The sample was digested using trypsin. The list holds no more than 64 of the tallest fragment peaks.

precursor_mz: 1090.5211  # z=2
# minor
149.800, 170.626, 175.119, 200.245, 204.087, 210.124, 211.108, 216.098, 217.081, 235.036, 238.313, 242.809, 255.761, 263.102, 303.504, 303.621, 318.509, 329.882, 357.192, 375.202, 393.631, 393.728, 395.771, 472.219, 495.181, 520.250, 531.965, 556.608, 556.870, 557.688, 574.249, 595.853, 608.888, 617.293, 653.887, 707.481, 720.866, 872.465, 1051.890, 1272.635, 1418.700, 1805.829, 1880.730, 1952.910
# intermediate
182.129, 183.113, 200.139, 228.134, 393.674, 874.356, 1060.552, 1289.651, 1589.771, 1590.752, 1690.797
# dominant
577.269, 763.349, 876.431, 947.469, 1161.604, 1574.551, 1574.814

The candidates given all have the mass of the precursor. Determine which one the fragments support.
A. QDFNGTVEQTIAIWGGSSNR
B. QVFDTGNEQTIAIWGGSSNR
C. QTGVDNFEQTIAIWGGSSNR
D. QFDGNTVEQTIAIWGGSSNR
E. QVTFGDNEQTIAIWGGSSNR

Answer: B, QVFDTGNEQTIAIWGGSSNR. Per candidate, the matched b and y ions number 10 for A, 15 for B, 10 for C, 10 for D and 12 for E.

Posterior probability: 99%
Explained peaks:
ion	m/z
y(9)	947.47
y(7)	763.35
y(6)	577.27
y(8)	876.43
y(11)	1161.60
y(10)	1060.55
a(2)	200.14
b(8)-NH3	874.36
y(15)	1589.77
y(12)	1289.65
b(2)	228.13
y(17)	1805.83
y(13)	1418.70
y(18)	1952.91
y(12)-NH3	1272.64
y(1)	175.12
b(5)-NH3	574.25
y(5)	520.25
int. FD	263.10
b(2)-H2O	210.12
b(3)	375.20
b(4)-H2O	472.22
b(2)-NH3	211.11
b(3)-H2O	357.19
int. DT	217.08